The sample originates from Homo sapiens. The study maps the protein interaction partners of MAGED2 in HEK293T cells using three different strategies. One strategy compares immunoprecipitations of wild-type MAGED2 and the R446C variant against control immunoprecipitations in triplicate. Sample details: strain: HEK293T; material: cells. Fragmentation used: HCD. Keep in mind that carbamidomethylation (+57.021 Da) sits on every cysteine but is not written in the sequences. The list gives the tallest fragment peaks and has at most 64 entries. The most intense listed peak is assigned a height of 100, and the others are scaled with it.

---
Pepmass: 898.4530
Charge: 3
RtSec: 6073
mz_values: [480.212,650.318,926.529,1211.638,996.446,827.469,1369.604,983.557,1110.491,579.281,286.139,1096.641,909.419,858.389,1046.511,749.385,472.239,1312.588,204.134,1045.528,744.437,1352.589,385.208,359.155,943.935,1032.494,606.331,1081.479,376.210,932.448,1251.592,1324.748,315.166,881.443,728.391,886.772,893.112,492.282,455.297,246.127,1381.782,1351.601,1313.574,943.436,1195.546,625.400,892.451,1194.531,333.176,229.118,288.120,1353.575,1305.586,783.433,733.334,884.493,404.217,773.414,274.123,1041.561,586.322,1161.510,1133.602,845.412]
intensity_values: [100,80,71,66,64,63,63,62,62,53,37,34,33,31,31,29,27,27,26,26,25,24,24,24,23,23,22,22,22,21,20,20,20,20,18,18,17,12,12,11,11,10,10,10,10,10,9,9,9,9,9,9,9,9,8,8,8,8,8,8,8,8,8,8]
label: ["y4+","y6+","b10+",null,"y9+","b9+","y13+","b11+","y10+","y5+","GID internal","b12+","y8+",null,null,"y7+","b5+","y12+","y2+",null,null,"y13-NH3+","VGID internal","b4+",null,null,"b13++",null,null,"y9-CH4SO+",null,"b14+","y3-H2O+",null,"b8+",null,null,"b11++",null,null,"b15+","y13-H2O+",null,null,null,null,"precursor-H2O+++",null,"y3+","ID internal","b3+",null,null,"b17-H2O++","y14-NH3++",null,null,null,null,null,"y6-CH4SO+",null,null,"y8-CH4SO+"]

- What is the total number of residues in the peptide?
  The peptide is 27 residues long.

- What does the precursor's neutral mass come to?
  2692.337 Da, where the mass equals 3 times (m/z − 1.00728).

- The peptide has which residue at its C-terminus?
  Lysine [K].

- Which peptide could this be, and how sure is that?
  ASEAIKGAVVGIDLGTTNSCVAVM(+15.99)EGK
Confidence: high, 99%

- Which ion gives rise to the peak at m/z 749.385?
  m/z 749.385, ion y7+, the last 7 residues (VAVMEGK), charge 1+.